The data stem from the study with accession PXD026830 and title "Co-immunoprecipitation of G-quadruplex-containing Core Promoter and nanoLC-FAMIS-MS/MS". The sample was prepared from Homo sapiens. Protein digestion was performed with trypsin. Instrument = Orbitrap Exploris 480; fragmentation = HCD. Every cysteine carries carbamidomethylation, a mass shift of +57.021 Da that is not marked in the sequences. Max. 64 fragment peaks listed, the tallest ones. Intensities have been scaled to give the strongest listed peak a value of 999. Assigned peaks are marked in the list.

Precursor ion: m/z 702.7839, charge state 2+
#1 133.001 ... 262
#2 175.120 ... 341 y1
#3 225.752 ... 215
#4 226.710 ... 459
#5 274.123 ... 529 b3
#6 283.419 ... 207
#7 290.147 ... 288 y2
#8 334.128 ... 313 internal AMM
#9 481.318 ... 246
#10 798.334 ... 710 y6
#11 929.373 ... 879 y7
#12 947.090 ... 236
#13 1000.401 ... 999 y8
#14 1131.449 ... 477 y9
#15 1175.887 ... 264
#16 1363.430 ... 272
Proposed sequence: AAMMAMSEYEDR
Est. probability: 99%
Other contenders: none
Modified residues: none; Theoretical neutral mass: 1403.5520 Da; Share of listed intensity explained: 68%; Backbone bonds with an ion: 6 of 11; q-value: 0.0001; Source protein: Zinc finger homeobox protein 3 (ZFHX3, Q15911); Residues: 2878-2889; Organism: Homo sapiens; Neutral mass: 1403.553 Da